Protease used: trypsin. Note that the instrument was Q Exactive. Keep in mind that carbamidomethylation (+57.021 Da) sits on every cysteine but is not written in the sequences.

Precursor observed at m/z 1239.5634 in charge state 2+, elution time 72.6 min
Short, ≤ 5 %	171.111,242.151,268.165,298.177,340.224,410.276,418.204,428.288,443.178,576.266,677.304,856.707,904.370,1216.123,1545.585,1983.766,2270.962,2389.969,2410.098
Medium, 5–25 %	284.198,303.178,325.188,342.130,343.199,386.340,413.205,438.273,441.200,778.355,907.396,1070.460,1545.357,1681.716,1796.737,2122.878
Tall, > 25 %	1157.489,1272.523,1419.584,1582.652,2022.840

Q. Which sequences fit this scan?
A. LGLATPEDVYFDSYETMQDAGR (confidence 99%)

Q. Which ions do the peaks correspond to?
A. 303.178 y3 | 418.204 y4 | 677.304 y6 | 778.355 y7 | 907.396 y8 | 1070.460 y9 | 1157.489 y10 | 1272.523 y11 | 1419.584 y12 | 1582.652 y13 | 1681.716 y14 | 1796.737 y15 | 2022.840 y17 | 171.111 b2 | 284.198 b3 | 438.273 b5-18 | 242.151 int(GLA) | 342.130 int(PED) | 343.199 int(GLAT) | 441.200 int(PEDV) | 443.178 int(TPED)

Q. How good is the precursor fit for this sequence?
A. The theoretical m/z is 1239.5601, which gives an error of +2.7 ppm.

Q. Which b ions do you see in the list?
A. b2 and b3.

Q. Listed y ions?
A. y3, y4, y6, y7, y8, y9, y10, y11, y12, y13, y14, y15 and y17.

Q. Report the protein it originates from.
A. 5'-nucleotidase, C-terminal domain protein (Modular protein) (FUT82_02800, A0A0B7GW18, Treponema phagedenis), residues 539 to 560.